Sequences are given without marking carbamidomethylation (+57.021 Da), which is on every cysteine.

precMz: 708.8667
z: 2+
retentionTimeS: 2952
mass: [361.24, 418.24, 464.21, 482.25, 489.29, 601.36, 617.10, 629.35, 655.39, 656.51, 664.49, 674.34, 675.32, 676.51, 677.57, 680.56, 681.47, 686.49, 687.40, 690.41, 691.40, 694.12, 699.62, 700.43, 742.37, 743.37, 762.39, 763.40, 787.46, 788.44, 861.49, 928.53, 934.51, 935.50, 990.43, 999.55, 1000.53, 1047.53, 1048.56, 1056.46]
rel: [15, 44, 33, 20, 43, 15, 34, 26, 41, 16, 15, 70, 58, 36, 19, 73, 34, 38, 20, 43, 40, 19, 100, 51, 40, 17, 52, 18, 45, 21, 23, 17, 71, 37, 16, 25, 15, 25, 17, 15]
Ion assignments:
699.62	parent-H2O++
762.39	y6+
418.24	y3+
489.29	y4+
655.39	b6+
742.37	b7+
617.10	y10++
999.55	b9+
861.49	y7+
763.40	y6+ isotope
928.53	b8+
743.37	b7+ isotope
656.51	b6+ isotope
990.43	y8+
361.24	y2+
1056.46	b10+
664.49	y11-H2O++
1000.53	b9+ isotope
Top candidate: ALLEEVSWAGWR (0.99)
Calculated mass: 1415.7197 Da; Precursor mass error: -0.6 ppm; Specificity: one end was not made by the enzyme; Stretches of unproven order: A1-L2, L3-E4, W11-R12

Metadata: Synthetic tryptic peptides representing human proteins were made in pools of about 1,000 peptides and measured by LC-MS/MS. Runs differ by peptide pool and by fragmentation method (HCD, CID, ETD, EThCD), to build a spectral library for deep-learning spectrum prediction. Recorded for this sample: run type: standard; material: synthetic tryptic peptide pool. For these measurements the instrument was Orbitrap Fusion ETD and fragmentation was done by CID. MS2 resolution: low (0.5 m/z tolerance). Material: synthetic peptides.